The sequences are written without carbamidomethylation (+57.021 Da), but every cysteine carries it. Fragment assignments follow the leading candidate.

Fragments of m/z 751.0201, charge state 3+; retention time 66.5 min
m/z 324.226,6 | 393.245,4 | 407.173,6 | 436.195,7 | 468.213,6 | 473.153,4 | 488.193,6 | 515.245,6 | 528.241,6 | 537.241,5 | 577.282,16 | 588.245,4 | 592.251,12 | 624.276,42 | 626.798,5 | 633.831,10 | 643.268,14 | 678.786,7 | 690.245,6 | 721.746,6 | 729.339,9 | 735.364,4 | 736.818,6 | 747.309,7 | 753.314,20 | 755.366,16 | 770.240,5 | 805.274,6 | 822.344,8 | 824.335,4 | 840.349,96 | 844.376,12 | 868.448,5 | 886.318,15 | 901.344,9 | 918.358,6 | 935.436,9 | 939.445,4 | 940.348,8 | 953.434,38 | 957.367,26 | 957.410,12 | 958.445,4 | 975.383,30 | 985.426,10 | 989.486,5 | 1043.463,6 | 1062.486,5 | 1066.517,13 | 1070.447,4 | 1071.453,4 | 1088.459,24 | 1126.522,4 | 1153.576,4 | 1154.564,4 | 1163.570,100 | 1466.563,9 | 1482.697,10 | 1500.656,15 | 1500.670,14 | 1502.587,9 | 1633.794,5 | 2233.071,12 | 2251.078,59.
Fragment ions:
436.195 y3
537.241 y4
624.276 y5
753.314 y6
840.349 y7
953.434 y8
1066.517 y9
1163.570 y10
528.241 b5
643.268 b6
975.383 b9
1088.459 b10
822.344 y7-H2O
935.436 y8-H2O
468.213 y8-H2O++
957.367 b9-H2O
1070.447 b10-H2O
1071.453 b10-NH3
324.226 internal LPL
Putative IDs:
  GIDNQDCTALPLISESTTCR (prob. 50%)
  GIDNQDCTAIPLISESTTCR (prob. 50%)
Leucine and isoleucine cannot be told apart here.

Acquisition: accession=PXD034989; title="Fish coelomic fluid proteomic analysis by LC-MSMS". Proteins were proteolysed with trypsin. Mass spectrometer: timsTOF Pro.